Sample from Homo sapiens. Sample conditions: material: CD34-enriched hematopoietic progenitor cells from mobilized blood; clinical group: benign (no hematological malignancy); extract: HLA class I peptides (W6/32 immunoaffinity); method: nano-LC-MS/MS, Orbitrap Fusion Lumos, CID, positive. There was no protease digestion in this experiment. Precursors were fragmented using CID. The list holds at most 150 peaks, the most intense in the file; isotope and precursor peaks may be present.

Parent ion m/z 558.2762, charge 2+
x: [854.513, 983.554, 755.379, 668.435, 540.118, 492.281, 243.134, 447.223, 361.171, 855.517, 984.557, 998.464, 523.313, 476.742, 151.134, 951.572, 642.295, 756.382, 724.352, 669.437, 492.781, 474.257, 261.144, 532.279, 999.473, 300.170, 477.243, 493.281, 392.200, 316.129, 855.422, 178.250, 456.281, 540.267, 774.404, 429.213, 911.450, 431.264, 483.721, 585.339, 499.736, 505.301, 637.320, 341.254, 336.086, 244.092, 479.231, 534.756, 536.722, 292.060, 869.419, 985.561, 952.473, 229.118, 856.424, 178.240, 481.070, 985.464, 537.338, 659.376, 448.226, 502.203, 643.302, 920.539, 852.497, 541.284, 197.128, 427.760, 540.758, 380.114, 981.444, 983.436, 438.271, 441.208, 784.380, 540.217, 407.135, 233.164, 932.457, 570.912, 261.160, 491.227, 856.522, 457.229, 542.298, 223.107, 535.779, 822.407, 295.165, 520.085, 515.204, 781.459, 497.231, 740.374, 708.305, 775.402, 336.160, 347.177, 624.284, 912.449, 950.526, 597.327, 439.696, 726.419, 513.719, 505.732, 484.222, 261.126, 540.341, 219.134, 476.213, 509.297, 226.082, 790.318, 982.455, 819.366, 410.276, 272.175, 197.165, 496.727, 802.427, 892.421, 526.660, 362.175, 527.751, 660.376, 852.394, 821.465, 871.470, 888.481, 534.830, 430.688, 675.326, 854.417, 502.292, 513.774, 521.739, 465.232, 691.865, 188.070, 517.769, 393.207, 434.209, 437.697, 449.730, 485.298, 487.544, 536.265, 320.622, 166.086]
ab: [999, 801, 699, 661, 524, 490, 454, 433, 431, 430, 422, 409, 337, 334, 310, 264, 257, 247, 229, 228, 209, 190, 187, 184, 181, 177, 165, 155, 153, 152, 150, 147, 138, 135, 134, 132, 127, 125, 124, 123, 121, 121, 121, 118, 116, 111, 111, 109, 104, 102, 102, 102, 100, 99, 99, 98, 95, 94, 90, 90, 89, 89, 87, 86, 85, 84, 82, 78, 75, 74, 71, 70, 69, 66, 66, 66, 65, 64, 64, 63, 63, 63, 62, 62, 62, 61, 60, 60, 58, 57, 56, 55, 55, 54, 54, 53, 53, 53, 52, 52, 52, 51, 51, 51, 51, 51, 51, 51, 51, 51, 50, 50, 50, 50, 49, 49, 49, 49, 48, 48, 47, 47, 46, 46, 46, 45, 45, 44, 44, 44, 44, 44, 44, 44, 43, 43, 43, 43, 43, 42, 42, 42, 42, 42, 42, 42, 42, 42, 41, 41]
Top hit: FLMSYLNEV, near certain
Modifications: none; Formula: C52H78N10O15S; Mass error: +0.9 ppm; Share of listed intensity explained: 20%; Bond coverage: 7 of 8; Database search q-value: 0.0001; Precursor neutral mass: 1114.538 Da; Stretches of unproven order: F1-L2
Assignments:
755.379  b6+
361.171  y3+
998.464  b8+
642.295  b5+
756.382  b6+ M+1
724.352  y6+
474.257  y4+
999.473  b8+ M+1
392.200  b3+
637.320  y5+
479.231  b4+
869.419  b7+
229.118  y2-H2O+
643.302  b5+ M+1
981.444  b8-NH3+
233.164  a2+
261.160  b2+
457.229  y4-NH3+
624.284  b5-H2O+
982.455  b8-NH3+ M+1
362.175  y3+ M+1
852.394  b7-NH3+
393.207  b3+ M+1
Probably mixed in: KVLDVLWEL, charge 2, m/z 557.83; its peaks: y2+ 261.144, b3+ 341.254, y3+ 447.223, b4+ 456.281, y5+ 659.376, b6+ 668.435, y6+ 774.404, b7+ 854.513, b8+ 983.554